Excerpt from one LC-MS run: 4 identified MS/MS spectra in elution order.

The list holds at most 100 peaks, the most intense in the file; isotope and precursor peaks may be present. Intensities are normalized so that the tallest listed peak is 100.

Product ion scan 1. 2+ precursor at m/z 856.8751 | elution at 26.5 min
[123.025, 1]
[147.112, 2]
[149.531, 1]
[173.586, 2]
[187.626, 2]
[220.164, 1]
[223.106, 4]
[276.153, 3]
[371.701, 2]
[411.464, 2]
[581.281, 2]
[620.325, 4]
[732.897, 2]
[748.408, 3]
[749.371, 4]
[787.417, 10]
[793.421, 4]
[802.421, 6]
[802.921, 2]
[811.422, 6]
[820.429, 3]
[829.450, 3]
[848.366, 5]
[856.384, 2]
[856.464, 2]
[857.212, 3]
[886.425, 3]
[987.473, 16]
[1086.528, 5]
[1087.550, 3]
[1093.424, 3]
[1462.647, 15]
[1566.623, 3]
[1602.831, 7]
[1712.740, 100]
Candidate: SYSC[+58.0055]QVTHEGSTVEK
Confidence: 0.90
Marked peaks:
147.11 y1+
223.11 a2+
276.15 y2+
620.33 y6+
749.37 y7+
848.37 precursor-NH3++
886.43 y8+
987.47 y9+
1093.42 b9+
1462.65 y13+
1566.62 b14+
1712.74 precursor+

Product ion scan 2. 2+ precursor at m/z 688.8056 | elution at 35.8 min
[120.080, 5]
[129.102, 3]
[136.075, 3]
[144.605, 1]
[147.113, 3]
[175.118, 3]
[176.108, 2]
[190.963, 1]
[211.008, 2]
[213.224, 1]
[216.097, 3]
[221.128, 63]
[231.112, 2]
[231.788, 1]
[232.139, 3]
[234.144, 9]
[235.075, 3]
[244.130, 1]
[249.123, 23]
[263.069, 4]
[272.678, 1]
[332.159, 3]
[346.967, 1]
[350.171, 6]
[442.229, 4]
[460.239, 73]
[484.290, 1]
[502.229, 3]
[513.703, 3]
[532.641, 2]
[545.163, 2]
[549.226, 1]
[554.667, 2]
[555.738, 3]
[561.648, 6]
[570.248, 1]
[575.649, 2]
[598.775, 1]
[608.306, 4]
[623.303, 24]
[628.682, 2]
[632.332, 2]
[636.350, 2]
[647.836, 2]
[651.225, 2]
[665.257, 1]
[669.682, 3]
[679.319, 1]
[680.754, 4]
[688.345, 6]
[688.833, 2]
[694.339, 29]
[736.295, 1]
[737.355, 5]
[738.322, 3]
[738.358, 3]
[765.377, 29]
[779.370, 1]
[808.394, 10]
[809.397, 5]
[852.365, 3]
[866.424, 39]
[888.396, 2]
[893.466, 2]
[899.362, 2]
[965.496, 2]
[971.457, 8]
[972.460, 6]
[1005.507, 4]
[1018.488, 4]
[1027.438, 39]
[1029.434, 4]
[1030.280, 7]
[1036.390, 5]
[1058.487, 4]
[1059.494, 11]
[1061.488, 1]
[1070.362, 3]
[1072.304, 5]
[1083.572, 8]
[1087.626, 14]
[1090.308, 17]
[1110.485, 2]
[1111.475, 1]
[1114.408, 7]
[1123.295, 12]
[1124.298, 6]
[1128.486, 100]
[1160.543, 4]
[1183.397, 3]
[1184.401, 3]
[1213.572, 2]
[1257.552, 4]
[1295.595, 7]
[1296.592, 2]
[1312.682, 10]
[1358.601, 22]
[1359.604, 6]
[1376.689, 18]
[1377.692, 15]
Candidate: TFTC[+58.0055]TAAYPESK
Confidence: 0.90
Marked peaks:
120.08 immonium F
129.10 y1-H2O+
136.08 immonium Y
147.11 y1+
221.13 a2+
231.11 b2-H2O+
234.14 y2+
235.08 int. TC[+58.0055]-CO
244.13 int. TAA
249.12 b2+
263.07 int. TC[+58.0055]
332.16 b3-H2O+
350.17 b3+
442.23 y4-H2O+
460.24 y4+
555.74 y10-H2O++
623.30 y5+
665.26 b6-H2O+
694.34 y6+
736.30 b7-H2O+
765.38 y7+
866.42 y8+
899.36 b8-H2O+
1027.44 y9+
1110.49 y10-H2O+
1128.49 y10+
1257.55 y11-H2O+

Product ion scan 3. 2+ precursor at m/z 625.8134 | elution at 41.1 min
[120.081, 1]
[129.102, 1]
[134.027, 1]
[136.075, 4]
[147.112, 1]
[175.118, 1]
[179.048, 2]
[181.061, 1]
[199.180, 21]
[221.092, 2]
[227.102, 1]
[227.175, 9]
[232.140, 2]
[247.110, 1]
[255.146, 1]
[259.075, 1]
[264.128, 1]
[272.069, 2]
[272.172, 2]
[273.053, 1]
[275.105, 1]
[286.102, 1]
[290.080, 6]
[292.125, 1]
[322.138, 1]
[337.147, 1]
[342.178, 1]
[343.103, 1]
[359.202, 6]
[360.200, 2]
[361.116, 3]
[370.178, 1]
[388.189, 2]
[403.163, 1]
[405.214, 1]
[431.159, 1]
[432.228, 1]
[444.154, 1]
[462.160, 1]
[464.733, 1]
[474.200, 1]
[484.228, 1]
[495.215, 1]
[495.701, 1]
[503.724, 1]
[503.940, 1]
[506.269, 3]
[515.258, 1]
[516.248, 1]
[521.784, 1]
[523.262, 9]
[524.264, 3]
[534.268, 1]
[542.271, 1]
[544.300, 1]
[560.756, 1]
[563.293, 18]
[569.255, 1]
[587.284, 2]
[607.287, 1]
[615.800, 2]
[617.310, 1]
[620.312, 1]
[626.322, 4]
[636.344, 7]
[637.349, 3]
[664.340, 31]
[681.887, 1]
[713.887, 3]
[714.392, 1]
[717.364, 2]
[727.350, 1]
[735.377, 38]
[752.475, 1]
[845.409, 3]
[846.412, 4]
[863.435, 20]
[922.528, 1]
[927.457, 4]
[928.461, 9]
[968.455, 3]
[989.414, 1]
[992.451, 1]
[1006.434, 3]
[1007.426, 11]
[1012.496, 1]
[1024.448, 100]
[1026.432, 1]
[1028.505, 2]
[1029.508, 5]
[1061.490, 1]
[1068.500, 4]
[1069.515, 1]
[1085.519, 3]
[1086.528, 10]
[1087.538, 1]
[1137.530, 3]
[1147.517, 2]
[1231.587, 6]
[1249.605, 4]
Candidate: LIC[+58.0055]QATGFSPR
Confidence: 0.90
Marked peaks:
120.08 immonium F
175.12 y1+
199.18 a2+
227.18 b2+
247.11 int. IC[+58.0055]-CO
255.15 y2-NH3+
272.17 y2+
275.11 int. IC[+58.0055]
290.08 int. C[+58.0055]Q
342.18 y3-NH3+
359.20 y3+
361.12 int. C[+58.0055]QA
370.18 b3-H2O+
388.19 b3+
403.16 int. IC[+58.0055]Q
474.20 int. IC[+58.0055]QA
503.72 y9-H2O++
506.27 y4+
516.25 b4+
560.76 y10-NH3++
563.29 y5+
587.28 b5+
664.34 y6+
717.36 y7-H2O+
735.38 y7+
846.41 y8-NH3+
863.44 y8+
1006.43 y9-H2O+
1007.43 y9-NH3+
1024.45 y9+
1137.53 y10+

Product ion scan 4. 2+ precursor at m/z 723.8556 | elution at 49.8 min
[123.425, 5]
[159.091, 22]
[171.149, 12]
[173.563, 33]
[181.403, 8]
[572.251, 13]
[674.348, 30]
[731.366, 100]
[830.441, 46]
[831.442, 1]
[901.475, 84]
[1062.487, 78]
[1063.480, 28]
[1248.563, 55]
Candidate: VVWC[+58.0055]AVGEQELR
Confidence: 0.90
Marked peaks:
159.09 immonium W
171.15 a2+
674.35 y5+
731.37 y6+
830.44 y7+
831.44 y7+ 13C
901.48 y8+
1062.49 y9+
1248.56 y10+

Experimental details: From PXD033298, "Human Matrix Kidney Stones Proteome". organism=Homo sapiens. Conditions of this sample: material: kidney matrix stone; clinical group: nephrolithiasis; extract: guanidine HCl/EDTA protein extract, tryptic digest. Proteolysis: trypsin. Which instrument? Orbitrap Fusion.